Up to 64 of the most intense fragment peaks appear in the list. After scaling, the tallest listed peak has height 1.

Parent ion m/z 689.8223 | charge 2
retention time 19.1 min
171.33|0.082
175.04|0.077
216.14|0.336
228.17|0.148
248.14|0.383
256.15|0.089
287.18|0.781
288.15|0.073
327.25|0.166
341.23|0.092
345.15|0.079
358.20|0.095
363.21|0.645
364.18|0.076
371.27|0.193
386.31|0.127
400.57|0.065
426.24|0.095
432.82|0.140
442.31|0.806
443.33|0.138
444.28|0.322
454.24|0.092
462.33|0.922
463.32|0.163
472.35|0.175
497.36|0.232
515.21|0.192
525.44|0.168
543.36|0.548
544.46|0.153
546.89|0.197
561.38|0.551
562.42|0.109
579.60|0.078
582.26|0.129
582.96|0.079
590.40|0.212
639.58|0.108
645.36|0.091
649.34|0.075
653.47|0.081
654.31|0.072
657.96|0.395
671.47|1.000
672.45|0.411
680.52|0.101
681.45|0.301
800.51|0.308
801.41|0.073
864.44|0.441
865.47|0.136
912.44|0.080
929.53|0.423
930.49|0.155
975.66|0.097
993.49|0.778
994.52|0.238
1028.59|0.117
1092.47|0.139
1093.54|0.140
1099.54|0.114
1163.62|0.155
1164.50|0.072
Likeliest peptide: TNAVEGNNEM[Oxidation]KR
Estimated probability: 99%
Mods: oxidation on M10
Mass error: -0.5 ppm
Intensity explained: 36%
Observed mass: 1377.630 Da
Order not shown by the fragments: G6-N8, M10-K11
Ions assigned:
  175.04 y1+
  864.44 y7+
  432.82 y7++
  993.49 y8+
  1092.47 y9+
  546.89 y9++
  1163.62 y10+
  582.26 y10++
  639.58 y11++
  216.14 b2+
  287.18 b3+
  386.31 b4+
  515.21 b5+
  800.51 b8+
  929.53 b9+
  912.44 b9-NH3+
  358.20 a4+
  497.36 b5-H2O+ or y8++
  801.41 b8+ M+1
  865.47 y7+ M+1
  930.49 b9+ M+1
  994.52 y8+ M+1
  1164.50 y10+ M+1

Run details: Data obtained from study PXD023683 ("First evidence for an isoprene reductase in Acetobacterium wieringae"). Experimental condition: organism: enrichment culture (Acetobacterium wieringae and Comamonas sp.); material: cells; medium: H2/bicarbonate minimal medium; treatment: no isoprene; time: 10 days. The peptides result from digestion with trypsin. The measurements used Orbitrap Fusion Lumos as the mass spectrometer and HCD for fragmentation. The fragment scans are low resolution (about ±0.5 m/z).